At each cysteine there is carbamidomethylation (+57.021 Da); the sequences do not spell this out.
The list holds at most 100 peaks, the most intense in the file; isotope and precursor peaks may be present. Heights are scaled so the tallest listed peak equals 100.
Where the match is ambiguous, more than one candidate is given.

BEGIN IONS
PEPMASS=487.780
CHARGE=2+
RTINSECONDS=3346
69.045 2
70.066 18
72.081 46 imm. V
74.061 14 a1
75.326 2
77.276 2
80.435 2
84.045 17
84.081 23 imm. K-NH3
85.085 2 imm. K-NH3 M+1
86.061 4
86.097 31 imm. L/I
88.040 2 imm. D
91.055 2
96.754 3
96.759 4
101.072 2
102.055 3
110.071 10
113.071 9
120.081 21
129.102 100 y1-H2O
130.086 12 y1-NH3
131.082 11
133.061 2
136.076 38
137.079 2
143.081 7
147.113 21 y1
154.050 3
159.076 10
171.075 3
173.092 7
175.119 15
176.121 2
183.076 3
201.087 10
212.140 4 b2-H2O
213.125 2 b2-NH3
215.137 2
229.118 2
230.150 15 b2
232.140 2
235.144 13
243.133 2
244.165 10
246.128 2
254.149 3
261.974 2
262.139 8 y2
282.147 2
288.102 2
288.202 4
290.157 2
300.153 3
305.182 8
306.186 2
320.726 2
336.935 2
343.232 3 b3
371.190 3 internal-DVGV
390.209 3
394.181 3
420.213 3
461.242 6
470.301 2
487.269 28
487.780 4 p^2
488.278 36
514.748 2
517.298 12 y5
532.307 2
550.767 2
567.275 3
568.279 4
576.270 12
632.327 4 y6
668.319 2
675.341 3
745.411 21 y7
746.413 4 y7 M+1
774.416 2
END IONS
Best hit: TKIDVGVDK
How sure: 99%
Elemental formula: C42H75N11O15
Monoisotopic mass: 973.5444 Da
Intensity explained: 46%
Bonds covered: 5 of 8
Protein match: EF-hand domain-containing protein (TRIADDRAFT_63505, B3RLB0)
Measured neutral mass: 973.545 Da
Residues whose order the peaks leave open: T1-K2, V5-V7
Likely co-fragmented peptide: EAVVDAASGR, charge 2, m/z 487.75; its peaks: y1 175.119, b2 201.087, y2 232.140, b3 300.153, y4 390.209, y6 576.270, y7 675.341

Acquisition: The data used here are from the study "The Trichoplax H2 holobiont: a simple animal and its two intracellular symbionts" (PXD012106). Biological source: Trichoplax sp. H2. The proteins had been digested by trypsin. Measured on Q Exactive (HCD).